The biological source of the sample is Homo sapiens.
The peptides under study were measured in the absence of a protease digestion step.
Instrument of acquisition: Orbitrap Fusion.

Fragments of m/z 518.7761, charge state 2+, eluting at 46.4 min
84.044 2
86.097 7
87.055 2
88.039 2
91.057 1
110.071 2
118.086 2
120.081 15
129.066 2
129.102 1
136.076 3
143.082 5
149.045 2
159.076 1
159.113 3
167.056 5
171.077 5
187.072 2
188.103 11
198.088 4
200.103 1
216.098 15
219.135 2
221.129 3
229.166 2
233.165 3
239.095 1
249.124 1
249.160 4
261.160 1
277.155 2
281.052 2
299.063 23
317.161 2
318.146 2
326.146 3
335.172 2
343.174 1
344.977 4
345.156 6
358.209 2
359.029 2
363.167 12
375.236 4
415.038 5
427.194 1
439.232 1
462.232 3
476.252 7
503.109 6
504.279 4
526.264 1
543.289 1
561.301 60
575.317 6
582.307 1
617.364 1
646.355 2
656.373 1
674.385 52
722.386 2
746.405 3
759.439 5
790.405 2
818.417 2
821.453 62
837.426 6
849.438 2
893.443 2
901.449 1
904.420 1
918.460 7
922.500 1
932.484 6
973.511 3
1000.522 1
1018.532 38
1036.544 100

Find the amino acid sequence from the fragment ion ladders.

The precursor at m/z 518.7761, charge 2+, has a neutral mass of 1035.538 Da.

y ions in order from the C-terminus, measured from water plus a proton (19.018):
y1 118.086: +99.068 = V
y2 219.135: +101.049 = T
y3 375.236: +156.101 = R
y4 504.279: +129.043 = E
y5 561.301: +57.022 = G
y6 674.385: +113.084 = L/I
y7 821.453: +147.068 = F
y8 922.500: +101.047 = T
From the last y ion up to MH+: 114.04 = N

b ions read from the N-terminal end; the starting point is a proton (1.007):
b2 216.098: +215.091 = maybe N + T, or Q + S; order not shown
b3 363.167: +147.069 = F
b4 476.252: +113.085 = L/I
b? 818.417: +342.165 = maybe R + W; order not shown
Delta (MH+ - H2O - last b): 200.12 = maybe L/I + S, or T + V; order not shown

NTFIGERTV, calculated mass 1035.535 Da, is the peptide that was matched. The masses do not tell L from I, so that choice is not read from the ladders.

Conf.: confident
Annotation:
mz,ion
84.044,imm. E-H2O
86.097,imm. L/I
87.055,a1
118.086,y1
120.081,imm. F
159.076,int GE-CO
187.072,int GE
188.103,a2
198.088,b2-H2O
216.098,b2
219.135,y2
221.129,int TF-CO
233.165,int FI-CO
249.124,int TF
261.160,int FI
335.172,a3
343.174,int GER
345.156,b3-H2O
358.209,y3-NH3
363.167,b3
375.236,y3
476.252,b4
504.279,y4
543.289,y5-H2O
561.301,y5
656.373,y6-H2O
674.385,y6
818.417,b7
821.453,y7
901.449,b8-H2O
922.500,y8
1036.544,precursor